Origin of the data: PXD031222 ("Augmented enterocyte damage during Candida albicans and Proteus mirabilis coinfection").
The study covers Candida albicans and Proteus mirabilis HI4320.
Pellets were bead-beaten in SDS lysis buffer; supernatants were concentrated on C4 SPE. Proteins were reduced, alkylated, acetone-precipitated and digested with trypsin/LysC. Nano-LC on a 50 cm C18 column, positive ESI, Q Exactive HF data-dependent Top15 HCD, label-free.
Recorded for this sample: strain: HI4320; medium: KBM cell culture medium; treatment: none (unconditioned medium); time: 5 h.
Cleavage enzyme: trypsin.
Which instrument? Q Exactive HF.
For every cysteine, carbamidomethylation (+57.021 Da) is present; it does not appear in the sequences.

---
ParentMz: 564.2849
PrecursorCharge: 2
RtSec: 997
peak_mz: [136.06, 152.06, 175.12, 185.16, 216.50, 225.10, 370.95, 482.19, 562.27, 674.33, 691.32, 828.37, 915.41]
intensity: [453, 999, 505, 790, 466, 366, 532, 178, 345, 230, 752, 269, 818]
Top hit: VISHEQQMR (prob. 99%)
Modified residues: none
Calculated monoisotopic mass: 1126.5553 Da
Precursor mass error: -0.1 ppm
Backbone bonds with an ion: 4 of 8
Species: Proteus mirabilis
Marked peaks:
175.12 y1
185.16 a2
225.10 internal-SH
691.32 y5
828.37 y6
915.41 y7